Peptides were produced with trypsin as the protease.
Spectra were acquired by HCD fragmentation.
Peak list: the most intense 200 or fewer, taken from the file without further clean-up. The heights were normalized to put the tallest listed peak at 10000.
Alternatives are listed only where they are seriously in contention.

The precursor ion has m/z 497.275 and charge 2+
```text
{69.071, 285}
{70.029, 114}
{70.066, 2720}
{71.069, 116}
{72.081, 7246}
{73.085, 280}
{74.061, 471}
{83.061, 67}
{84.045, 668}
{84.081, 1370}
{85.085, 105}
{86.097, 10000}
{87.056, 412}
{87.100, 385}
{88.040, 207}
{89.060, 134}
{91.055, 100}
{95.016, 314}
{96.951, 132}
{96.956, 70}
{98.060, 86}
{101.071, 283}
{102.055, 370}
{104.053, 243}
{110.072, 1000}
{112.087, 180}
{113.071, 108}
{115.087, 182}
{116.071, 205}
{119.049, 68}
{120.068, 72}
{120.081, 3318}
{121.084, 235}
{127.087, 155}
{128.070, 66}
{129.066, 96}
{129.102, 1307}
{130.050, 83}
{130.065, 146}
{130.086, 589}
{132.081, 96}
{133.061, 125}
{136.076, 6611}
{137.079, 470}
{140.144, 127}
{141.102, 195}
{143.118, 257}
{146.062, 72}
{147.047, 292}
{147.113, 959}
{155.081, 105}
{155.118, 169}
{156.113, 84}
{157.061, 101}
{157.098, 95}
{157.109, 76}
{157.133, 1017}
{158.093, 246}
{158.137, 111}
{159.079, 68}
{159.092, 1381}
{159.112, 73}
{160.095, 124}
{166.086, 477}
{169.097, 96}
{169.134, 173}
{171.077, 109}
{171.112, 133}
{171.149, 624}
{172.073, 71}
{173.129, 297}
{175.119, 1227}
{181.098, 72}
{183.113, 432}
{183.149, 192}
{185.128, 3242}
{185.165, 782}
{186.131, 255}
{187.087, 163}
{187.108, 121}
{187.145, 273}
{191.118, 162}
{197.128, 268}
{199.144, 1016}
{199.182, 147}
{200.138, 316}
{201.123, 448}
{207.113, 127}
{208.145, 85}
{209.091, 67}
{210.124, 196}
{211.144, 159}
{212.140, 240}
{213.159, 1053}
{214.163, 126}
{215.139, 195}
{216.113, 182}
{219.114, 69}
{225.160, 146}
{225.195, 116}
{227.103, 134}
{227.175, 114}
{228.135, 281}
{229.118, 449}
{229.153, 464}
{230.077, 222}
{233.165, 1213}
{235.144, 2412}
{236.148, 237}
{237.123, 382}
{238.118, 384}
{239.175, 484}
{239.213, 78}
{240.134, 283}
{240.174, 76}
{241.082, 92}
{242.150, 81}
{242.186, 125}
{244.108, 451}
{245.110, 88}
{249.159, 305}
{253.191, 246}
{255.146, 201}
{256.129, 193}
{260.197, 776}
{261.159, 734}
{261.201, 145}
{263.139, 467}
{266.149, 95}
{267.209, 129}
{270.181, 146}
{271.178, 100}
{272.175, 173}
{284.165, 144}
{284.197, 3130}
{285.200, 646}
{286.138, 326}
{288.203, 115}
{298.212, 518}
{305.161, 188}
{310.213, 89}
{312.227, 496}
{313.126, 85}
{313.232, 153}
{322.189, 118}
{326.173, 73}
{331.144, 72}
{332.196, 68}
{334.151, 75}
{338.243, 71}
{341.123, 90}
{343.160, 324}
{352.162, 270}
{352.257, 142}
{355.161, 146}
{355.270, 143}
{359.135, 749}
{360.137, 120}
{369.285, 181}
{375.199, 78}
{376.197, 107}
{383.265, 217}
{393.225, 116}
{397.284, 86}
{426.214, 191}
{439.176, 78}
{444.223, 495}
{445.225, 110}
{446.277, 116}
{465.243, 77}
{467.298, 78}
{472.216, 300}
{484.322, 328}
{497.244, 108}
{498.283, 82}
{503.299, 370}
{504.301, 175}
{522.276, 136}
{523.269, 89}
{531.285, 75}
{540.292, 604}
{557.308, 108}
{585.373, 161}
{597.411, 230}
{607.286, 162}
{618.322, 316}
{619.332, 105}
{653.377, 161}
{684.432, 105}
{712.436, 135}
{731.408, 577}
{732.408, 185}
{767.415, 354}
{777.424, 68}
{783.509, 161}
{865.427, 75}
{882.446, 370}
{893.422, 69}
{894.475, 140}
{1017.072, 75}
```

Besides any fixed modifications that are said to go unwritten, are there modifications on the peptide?
Nope.

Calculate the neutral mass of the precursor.
It is 992.535 Da, since (m/z − 1.00728) × 2 gives that value.

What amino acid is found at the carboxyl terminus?
The residue is lysine (K).

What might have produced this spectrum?
VYLDGWLK, high, 90% or VYIDGWLK, very low, 10%

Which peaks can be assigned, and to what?
72.08: imm(V); 73.09: imm(V) M+1; 84.08: imm(K-NH3); 85.09: imm(K-NH3) M+1; 86.10: imm(L/I); 87.10: imm(L/I) M+1; 88.04: imm(D); 129.10: y1-H2O; 130.09: y1-NH3; 136.08: imm(Y); 137.08: imm(Y) M+1; 147.11: y1; 159.09: imm(W); 160.10: imm(W) M+1; 201.12: int(LD-CO); 216.11: int(GW-CO); 229.12: int(LD); 235.14: a2; 236.15: a2 M+1; 242.19: y2-H2O; 244.11: int(GW); 245.11: int(GW) M+1; 260.20: y2; 261.20: y2 M+1; 263.14: b2; 286.14: int(LDG); 359.14: int(DGW); 360.14: int(DGW) M+1; 446.28: y3; 472.22: int(LDGW); 503.30: y4; 504.30: y4 M+1; 618.32: y5; 731.41: y6; 732.41: y6 M+1; 894.48: y7

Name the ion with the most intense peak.
mz=86.097; ion=imm(L/I); description=the immonium ion of leucine or isoleucine

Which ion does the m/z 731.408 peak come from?
At m/z 731.408: y6, corresponding to the last 6 residues (LDGWLK), charge 1+.